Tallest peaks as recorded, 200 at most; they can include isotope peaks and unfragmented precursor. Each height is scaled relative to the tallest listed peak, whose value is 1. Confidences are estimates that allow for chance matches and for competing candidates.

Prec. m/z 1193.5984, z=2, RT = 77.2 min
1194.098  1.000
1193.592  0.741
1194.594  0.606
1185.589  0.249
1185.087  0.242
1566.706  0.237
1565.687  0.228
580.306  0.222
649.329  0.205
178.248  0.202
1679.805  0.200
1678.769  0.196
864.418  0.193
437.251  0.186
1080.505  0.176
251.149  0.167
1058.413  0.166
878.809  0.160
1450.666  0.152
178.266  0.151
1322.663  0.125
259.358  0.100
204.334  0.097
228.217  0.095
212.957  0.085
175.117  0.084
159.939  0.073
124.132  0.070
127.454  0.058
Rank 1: LHSELKLDELQTDNTPDYVR - 99%
Molecular formula: C103H164N28O37 | Theoretical neutral mass: 2385.1812 Da | Precursor error: +0.4 ppm | Intensity explained: 72% | Bonds covered: 10 of 19 | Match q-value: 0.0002 | Residues the ladder does not order: L1-H2, S3-L5, E9-Q11, T12-D13, N14-T15, P16-D17, Y18-V19
Assigned peaks:
ion	m/z
y1	175.12
b2	251.15
y3	437.25
b5	580.31
y5	649.33
y7	864.42
y9	1080.51
precursor-NH3²⁺	1185.09
precursor-NH3²⁺ iso1	1185.59
precursor²⁺	1193.59
precursor²⁺ iso1	1194.10
precursor²⁺ iso2	1194.59
y12	1450.67
y13	1565.69
y14	1678.77

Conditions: The peptides come from proteins digested with trypsin. Tandem mass spectra were obtained by HCD.